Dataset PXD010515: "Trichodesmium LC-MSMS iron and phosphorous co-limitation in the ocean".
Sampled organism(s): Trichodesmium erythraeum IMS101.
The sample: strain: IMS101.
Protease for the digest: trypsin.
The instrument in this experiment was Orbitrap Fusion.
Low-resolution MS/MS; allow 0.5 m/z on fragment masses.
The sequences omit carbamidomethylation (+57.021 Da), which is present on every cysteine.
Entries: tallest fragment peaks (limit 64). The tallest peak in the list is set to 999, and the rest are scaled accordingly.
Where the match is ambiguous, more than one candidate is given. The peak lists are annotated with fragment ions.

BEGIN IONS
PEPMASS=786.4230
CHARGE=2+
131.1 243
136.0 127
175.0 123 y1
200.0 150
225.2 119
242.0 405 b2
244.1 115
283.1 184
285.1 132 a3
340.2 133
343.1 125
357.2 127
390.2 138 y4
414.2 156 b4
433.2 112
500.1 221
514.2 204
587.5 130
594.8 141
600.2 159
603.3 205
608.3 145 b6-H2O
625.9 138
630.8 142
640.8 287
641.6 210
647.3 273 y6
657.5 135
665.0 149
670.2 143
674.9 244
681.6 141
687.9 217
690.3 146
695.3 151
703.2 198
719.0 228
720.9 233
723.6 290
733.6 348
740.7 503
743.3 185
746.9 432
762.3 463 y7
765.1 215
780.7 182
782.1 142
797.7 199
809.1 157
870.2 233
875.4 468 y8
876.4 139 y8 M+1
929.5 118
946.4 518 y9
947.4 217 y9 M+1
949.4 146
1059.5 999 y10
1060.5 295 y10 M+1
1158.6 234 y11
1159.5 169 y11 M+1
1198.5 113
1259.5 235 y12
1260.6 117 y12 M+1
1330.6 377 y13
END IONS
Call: LQATVLAIDQETGGR
P(correct): 99%
Lower-ranked matches: n/a
Modified residues: none
Theoretical neutral mass: 1570.8315 Da
Precursor error: -0.0 ppm
Taxon: Trichodesmium erythraeum